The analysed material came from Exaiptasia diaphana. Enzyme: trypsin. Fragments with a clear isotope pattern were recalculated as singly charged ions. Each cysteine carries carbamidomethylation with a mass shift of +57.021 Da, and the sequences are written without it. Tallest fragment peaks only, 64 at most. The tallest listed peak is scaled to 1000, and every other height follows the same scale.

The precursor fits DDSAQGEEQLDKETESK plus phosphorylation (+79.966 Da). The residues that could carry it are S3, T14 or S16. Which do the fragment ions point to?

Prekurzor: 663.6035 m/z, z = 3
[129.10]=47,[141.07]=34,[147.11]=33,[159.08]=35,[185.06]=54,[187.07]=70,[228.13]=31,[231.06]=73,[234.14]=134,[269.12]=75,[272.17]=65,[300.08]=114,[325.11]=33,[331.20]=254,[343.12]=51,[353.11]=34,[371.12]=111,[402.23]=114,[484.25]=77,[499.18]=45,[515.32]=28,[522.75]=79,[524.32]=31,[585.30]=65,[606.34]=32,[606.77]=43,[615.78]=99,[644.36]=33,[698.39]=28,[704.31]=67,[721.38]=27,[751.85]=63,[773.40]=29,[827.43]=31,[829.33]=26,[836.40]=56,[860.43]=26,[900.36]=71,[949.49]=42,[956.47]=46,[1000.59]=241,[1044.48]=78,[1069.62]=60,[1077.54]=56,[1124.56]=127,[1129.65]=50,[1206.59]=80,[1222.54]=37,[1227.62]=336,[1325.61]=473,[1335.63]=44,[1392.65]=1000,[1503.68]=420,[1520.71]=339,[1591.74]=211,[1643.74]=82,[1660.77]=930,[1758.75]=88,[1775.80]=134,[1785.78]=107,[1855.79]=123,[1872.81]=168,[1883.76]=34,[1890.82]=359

Position of the modification: S3. Written out: DDS[+79.9663]AQGEEQLDKETESK. The evidence from y12 at 1392.65, y13 at 1520.71 and y14 at 1591.74 fits S3 and not T14. The fragment evidence, y12 at 1392.65, y13 at 1520.71 and y14 at 1591.74, agrees with S3 but not with S16.

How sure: near certain, 99%
Labelled peaks: {"147.11": "y1", "234.14": "y2", "721.38": "y6", "836.40": "y7", "949.49": "y8", "1077.54": "y9", "1206.59": "y10", "1335.63": "y11", "1392.65": "y12", "1520.71": "y13", "1591.74": "y14", "1758.75": "y15", "231.06": "b2", "129.10": "y1-18", "1503.68": "y13-17", "751.85": "y13-18^2+", "1660.77": "y15-98", "1775.80": "y16-98", "300.08": "b3-98", "371.12": "b4-98", "499.18": "b5-98", "159.08": "internal GE-28", "187.07": "internal GE"}